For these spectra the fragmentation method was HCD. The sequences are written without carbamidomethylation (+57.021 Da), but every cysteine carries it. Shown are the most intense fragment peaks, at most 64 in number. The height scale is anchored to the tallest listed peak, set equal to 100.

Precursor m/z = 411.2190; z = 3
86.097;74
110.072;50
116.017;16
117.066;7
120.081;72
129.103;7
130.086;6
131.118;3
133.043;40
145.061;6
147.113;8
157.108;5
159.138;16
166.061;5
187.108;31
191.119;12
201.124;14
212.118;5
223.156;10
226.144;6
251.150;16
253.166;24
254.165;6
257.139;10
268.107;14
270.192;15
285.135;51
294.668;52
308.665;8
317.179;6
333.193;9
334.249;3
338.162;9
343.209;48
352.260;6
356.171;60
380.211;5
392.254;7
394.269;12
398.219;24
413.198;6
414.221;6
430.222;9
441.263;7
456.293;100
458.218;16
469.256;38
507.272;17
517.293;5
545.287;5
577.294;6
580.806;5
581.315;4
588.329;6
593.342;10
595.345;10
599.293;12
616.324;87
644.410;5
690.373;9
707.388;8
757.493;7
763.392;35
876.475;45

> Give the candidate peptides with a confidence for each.
AFHLFCLRPA
Posterior probability: 0.99

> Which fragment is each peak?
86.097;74 [imm L/I]
110.072;50 [imm H]
116.017;16 [?]
117.066;7 [?]
120.081;72 [imm F]
129.103;7 [?]
130.086;6 [?]
131.118;3 [?]
133.043;40 [imm C(cam)]
145.061;6 [?]
147.113;8 [?]
157.108;5 [?]
159.138;16 [?]
166.061;5 [?]
187.108;31 [y2]
191.119;12 [a2]
201.124;14 [?]
212.118;5 [?]
223.156;10 [internal-HL-CO]
226.144;6 [?]
251.150;16 [internal-HL]
253.166;24 [?]
254.165;6 [?]
257.139;10 [internal-FH-CO]
268.107;14 [?]
270.192;15 [internal-LR]
285.135;51 [internal-FH]
294.668;52 [?]
308.665;8 [b5++]
317.179;6 [?]
333.193;9 [?]
334.249;3 [?]
338.162;9 [b3-H2O]
343.209;48 [y3]
352.260;6 [?]
356.171;60 [b3]
380.211;5 [?]
392.254;7 [?]
394.269;12 [?]
398.219;24 [internal-FHL]
413.198;6 [?]
414.221;6 [?]
430.222;9 [internal-CLR]
441.263;7 [a4]
456.293;100 [y4]
458.218;16 [?]
469.256;38 [b4]
507.272;17 [y8++]
517.293;5 [?]
545.287;5 [internal-FHLF]
577.294;6 [internal-FCLR]
580.806;5 [y9++]
581.315;4 [?]
588.329;6 [a5]
593.342;10 [?]
595.345;10 [?]
599.293;12 [y5-NH3]
616.324;87 [b5]
644.410;5 [?]
690.373;9 [?]
707.388;8 [?]
757.493;7 [?]
763.392;35 [y6]
876.475;45 [y7]

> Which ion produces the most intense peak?
m/z: 456.293 | Ion: y4 | Description: the last 4 residues (LRPA), charge 1+

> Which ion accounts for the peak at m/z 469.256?
m/z 469.256 is labelled b4, which refers to the first 4 residues (AFHL), charge 1+.